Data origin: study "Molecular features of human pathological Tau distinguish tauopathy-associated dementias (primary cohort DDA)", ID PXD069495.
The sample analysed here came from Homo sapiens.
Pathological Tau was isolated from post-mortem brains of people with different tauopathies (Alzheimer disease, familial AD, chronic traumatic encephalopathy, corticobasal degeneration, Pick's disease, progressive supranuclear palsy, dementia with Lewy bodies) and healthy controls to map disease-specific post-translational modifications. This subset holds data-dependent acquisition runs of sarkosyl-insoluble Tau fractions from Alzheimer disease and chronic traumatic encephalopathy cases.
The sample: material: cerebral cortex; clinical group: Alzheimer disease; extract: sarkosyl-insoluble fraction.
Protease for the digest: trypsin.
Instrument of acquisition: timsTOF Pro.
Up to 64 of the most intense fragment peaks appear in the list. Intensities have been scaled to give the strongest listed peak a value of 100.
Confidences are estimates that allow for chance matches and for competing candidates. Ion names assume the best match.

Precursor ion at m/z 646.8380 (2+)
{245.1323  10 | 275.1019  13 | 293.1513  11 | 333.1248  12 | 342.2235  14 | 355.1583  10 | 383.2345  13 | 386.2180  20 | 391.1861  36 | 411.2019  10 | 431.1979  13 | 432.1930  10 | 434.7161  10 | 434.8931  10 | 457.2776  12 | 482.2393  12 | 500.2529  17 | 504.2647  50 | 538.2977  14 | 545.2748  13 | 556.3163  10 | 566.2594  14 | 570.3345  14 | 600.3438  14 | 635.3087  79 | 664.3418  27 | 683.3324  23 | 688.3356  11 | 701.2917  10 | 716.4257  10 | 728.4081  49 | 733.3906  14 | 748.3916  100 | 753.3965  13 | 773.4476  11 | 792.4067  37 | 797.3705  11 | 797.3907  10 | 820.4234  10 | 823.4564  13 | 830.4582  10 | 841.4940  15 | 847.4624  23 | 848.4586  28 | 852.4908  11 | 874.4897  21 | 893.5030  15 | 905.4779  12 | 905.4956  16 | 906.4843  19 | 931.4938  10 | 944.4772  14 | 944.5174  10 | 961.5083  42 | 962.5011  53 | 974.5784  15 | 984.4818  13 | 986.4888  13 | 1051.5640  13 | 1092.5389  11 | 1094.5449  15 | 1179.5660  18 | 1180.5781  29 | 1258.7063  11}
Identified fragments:
  391.1861 y3 +DEK
  504.2647 y4 +L
  635.3087 y5 +M
  748.3916 y6 +L
  847.4624 y7 +V
  961.5083 y8 +N
  1092.5389 y9 +M
  1179.5660 y10 +S
  545.2748 b5
  944.4772 y8-NH3
  333.1248 SMN internal
  432.1930 SMNV internal
Call: LSMNVLMLDEK
Certainty: almost certain
Formula: C55H97N13O18S2
Monoisotopic mass: 1291.6516 Da
Error: +7.6 ppm
Cleavages seen: 8 of 10
Neutral mass: 1291.661 Da
Termini: one end was not made by the enzyme
Order taken from the database: D9-K11